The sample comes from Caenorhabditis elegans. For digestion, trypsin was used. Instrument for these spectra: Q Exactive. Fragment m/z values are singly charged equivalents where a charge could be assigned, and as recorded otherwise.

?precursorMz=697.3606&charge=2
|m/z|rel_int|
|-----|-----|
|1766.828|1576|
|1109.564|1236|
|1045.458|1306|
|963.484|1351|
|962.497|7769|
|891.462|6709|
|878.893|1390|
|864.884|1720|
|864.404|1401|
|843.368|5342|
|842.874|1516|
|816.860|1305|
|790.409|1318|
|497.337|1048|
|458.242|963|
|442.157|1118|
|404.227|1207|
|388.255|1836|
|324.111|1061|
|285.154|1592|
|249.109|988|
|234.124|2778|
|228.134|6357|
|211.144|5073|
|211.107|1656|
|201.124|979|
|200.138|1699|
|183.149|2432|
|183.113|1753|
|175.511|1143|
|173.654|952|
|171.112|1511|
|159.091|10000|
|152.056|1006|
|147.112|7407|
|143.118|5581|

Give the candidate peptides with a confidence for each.
GLNFATC(+57.02)LEGALK (0.99)

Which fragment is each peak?
y1 (147.11), y4 (388.26), y7 (790.41), y8 (891.46), y9 (962.50), y10 (1109.56), b2 (171.11), b3 (285.15), a2 (143.12)

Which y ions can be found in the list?
y1, y4, y7, y8, y9 and y10.